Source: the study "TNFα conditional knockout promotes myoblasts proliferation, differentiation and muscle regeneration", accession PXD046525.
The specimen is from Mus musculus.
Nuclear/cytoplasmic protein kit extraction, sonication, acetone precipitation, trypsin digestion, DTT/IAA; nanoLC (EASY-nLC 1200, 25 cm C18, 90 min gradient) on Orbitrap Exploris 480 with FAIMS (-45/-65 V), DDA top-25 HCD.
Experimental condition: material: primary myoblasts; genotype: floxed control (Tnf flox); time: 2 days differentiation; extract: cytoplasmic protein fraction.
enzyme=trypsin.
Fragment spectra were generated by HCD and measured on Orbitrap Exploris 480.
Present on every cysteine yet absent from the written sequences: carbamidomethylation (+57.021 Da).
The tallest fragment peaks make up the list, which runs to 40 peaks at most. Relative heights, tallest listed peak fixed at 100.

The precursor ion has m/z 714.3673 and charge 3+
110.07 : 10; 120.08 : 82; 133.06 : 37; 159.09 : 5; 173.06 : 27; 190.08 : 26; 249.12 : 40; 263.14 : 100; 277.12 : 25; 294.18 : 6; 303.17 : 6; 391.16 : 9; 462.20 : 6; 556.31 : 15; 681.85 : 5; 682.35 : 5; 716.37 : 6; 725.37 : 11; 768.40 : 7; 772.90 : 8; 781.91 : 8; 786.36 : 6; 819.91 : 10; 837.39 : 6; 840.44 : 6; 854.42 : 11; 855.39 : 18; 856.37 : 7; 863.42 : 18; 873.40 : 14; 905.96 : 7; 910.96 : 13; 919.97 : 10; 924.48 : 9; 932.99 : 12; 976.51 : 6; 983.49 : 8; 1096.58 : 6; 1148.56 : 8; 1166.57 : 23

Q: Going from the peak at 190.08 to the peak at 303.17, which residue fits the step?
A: The gap is 113.09, which matches leucine or isoleucine (L/I), residue mass 113.08.

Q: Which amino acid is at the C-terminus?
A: The residue is asparagine (N).

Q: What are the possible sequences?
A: FENAFLSHVISQHQSLLGN 99%

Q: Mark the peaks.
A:
133.06,y1
190.08,y2
303.17,y3
768.40,y7
983.49,y9
1096.58,y10
932.99,y17^2+
277.12,b2
391.16,b3
462.20,b4
819.91,b14^2+
863.42,b15^2+
919.97,b16^2+
976.51,b17^2+
173.06,y2-NH3
924.48,y17-NH3^2+
854.42,b15-H2O^2+
910.96,b16-H2O^2+
249.12,a2
110.07,imm. H
120.08,imm. F

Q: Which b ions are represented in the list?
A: b2, b3, b4, b14, b15, b16 and b17.

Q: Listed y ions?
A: y1, y2, y3, y7, y9, y10 and y17.

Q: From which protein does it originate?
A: ATP synthase F(1) complex subunit alpha, mitochondrial (Atp5f1a, Q03265), residues 507 to 525.

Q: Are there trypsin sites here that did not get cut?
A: Missed sites: 0.